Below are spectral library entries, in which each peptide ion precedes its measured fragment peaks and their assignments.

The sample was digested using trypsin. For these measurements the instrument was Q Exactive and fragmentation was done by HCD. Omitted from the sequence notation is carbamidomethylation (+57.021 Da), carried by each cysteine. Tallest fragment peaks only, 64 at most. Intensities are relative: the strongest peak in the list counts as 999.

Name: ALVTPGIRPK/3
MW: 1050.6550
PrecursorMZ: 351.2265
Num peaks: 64
74.061 39 y1(2+)
84.045 43
84.082 85 imm K-NH3
86.097 999 imm L/I
96.871 39
101.017 80
101.072 35
102.056 92
110.072 62
120.081 61
128.107 35
129.066 82
129.102 127 y1-H2O
130.086 39 y1-NH3
136.076 27
141.102 42
147.076 284
147.113 101 y1
155.118 27
157.134 197 a2
158.092 28
169.097 43
171.113 29
173.129 189
175.071 225
175.119 109
185.129 62 b2
185.165 50
186.087 25
201.123 114
213.160 35
214.101 364
214.155 37
226.155 64 y2-H2O
242.096 91
244.166 599 y2
264.181 77
270.143 72
272.172 48
283.140 57
285.134 26
294.182 39
334.216 297 y6(2+)
342.210 57
345.176 31
345.222 130 p-H2O(3+)
357.122 31
380.191 32
384.740 63 y7(2+)
385.712 62
388.227 24
414.271 264
431.237 37
458.312 36
460.251 257
480.270 38
501.314 59
527.355 313
570.372 54 y5
588.347 76
593.355 30
614.388 77
667.426 121 y6
770.423 31
Reliability: 0.99